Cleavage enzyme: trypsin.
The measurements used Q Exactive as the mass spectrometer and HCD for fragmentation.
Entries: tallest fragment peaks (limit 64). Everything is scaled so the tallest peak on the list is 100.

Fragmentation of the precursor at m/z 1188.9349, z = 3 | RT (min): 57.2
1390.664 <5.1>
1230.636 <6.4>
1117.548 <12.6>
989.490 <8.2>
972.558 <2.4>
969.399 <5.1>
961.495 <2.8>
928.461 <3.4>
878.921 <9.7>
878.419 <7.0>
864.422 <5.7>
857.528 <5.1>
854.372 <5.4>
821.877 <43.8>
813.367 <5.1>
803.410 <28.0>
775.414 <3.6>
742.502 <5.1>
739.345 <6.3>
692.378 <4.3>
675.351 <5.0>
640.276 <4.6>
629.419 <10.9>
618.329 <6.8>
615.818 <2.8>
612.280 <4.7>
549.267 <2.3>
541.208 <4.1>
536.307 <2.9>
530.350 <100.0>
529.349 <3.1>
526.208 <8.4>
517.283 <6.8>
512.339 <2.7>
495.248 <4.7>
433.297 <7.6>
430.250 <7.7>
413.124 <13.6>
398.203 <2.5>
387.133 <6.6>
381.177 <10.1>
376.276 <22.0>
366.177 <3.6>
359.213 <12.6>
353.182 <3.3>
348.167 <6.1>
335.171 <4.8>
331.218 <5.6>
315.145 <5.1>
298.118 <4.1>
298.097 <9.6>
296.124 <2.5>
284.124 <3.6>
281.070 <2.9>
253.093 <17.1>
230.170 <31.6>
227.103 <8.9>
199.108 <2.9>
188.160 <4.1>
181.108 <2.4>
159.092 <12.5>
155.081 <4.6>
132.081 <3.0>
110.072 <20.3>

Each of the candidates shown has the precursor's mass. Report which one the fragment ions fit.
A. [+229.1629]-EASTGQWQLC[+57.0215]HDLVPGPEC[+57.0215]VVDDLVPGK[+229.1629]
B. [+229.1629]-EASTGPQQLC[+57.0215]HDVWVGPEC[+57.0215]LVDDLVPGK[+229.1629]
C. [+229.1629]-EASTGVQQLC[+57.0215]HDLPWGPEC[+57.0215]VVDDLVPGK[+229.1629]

Result: A, [+229.1629]-EASTGQWQLC[+57.0215]HDLVPGPEC[+57.0215]VVDDLVPGK[+229.1629].

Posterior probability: 99%
Peak annotations: y1 (376.276) | y2 (433.297) | y3 (530.350) | y4 (629.419) | y5 (742.502) | y6 (857.528) | y7 (972.558) | b1 (359.213) | b2 (430.250) | b3 (517.283) | b4 (618.329) | b5 (675.351) | b6 (803.410) | b7 (989.490) | b8 (1117.548) | b9 (1230.636) | b10 (1390.664) | b12++ (821.877) | b13++ (878.419) | y3-H2O (512.339) | b12-NH3++ (813.367) | a1 (331.218) | a6 (775.414) | a7 (961.495) | int PG (155.081) | int PE-CO (199.108) | int PE (227.103) | int HD (253.093) | int GPE (284.124) | int C[+57.0215]H (298.097) | int QW (315.145) | int HDL (366.177) | int PGPE (381.177) | int PEC[+57.0215] (387.133) | int C[+57.0215]HD (413.124) | int LC[+57.0215]HD (526.208) | int PGPEC[+57.0215] (541.208) | int PGPEC[+57.0215]V (640.276) | imm. H (110.072) | imm. W (159.092) | intact tag (230.170) | b13++ M+1 (878.921)